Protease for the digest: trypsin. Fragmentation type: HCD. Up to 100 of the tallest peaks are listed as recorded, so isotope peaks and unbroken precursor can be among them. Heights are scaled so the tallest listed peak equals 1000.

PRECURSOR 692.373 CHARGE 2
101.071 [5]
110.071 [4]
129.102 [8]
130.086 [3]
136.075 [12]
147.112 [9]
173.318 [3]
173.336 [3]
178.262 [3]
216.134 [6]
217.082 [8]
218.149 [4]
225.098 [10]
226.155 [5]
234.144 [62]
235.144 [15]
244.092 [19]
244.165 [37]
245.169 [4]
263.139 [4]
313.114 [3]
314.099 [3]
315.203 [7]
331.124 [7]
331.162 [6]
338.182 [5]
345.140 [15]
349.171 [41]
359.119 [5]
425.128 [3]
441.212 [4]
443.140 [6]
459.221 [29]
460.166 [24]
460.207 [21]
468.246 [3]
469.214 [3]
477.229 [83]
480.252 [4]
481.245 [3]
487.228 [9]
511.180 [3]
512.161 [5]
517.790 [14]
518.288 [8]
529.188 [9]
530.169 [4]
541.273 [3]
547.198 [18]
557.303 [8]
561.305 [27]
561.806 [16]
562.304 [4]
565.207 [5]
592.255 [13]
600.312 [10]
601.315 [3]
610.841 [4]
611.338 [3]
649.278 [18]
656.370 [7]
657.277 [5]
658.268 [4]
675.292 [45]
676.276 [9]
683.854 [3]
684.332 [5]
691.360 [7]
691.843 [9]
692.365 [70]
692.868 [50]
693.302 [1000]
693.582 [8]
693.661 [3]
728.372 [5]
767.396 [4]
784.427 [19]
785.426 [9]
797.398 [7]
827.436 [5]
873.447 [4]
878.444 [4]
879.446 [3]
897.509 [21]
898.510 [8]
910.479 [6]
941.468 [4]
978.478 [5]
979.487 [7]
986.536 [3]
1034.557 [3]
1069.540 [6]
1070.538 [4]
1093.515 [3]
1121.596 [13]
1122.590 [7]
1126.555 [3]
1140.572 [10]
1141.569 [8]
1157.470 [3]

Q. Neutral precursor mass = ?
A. Take the m/z, subtract 1.00728, multiply what remains by 2, and you get 1382.731 Da.

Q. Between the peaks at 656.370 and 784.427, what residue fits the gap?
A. Spacing 128.057 -> glutamine (Q), residue mass 128.059.

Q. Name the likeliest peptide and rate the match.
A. YVSHIQVNQAPK
Reliability: 99%

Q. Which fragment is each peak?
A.
244.165	y2
561.305	y10^2
897.509	y8
784.427	y7
561.806	y10^2 isotope
235.144	a2
517.790	y9^2
1121.596	y10
136.075	immonium Y
1140.572	b10
600.312	b5
785.426	y7 isotope
147.112	y1
487.228	b4
129.102	y1-H2O
898.510	y8 isotope
1141.569	b10 isotope
518.288	y9^2 isotope
557.303	y5
315.203	y3
1122.590	y10 isotope
656.370	y6
1069.540	b9
728.372	b6
226.155	y2-H2O
338.182	int SHI
101.071	immonium Q
827.436	b7
263.139	b2
610.841	y11^2
767.396	y7-NH3
941.468	b8
1070.538	b9 isotope
110.071	immonium H
562.304	y10^2 2nd isotope
245.169	y2 isotope
683.854	precursor-NH3^2
130.086	y1-NH3
611.338	y11^2 isotope
601.315	b5 isotope
469.214	b4-H2O

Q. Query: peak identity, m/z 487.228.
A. Identity of m/z 487.228: b4 - the first 4 residues (YVSH), charge 1+.

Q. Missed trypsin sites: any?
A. No.